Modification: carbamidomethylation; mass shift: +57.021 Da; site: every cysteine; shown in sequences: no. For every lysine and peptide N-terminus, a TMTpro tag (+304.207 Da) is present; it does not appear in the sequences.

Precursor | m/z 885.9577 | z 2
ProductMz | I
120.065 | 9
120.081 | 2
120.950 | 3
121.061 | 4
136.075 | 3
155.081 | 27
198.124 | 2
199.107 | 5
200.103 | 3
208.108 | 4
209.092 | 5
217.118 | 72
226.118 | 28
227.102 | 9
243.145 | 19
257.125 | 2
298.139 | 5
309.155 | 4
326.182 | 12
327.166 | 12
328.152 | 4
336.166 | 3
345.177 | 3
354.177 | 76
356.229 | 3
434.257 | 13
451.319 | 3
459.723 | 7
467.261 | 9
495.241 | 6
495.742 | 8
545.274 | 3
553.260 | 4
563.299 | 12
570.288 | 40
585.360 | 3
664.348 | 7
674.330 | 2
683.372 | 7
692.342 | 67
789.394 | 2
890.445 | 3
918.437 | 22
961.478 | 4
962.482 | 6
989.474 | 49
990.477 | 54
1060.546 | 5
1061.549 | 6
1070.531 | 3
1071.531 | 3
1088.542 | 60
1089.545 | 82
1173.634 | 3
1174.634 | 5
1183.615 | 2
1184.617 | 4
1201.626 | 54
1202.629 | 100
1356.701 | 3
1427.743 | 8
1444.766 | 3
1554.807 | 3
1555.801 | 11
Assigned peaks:
mz,ion
120.065,y1
155.081,PG internal
198.124,QP-28 internal
199.107,y2-18
200.103,AQ internal
209.092,EP-18 internal
217.118,y2
226.118,QP internal
227.102,EP internal
257.125,GAQ internal
298.139,PEA internal
327.166,y3-18
328.152,y3-17
345.177,y3
354.177,PGAQ internal
434.257,b1
553.260,y6-17
563.299,b2
570.288,y6
664.348,a3
674.330,b3-18
683.372,y7
692.342,b3
789.394,b4
890.445,a5
918.437,b5
961.478,a6
989.474,b6
990.477,b6 iso1
1060.546,a7
1061.549,a7 iso1
1070.531,b7-18
1071.531,b7-18 iso1
1088.542,b7
1089.545,b7 iso1
1173.634,a8
1183.615,b8-18
1201.626,b8
1554.807,b12
Top candidate: EEEPEAVLPGAQPT
Reliability: 99%
Bonds covered: 11 of 13 | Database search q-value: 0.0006 | Species: Mus musculus | Specificity: one end was not made by the enzyme

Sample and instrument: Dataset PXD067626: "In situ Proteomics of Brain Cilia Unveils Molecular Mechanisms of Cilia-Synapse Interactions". Source species: Mus musculus. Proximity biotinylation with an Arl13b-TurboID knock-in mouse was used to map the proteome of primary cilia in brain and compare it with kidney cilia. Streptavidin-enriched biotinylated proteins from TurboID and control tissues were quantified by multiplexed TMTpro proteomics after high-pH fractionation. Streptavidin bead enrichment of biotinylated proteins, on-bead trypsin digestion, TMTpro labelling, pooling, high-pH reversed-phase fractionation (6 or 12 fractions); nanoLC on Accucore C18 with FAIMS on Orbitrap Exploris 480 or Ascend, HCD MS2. Experimental condition: extract: streptavidin-enriched biotinylated proteins; fraction: fraction 1. The peptides result from digestion with trypsin. The method of fragmentation was HCD.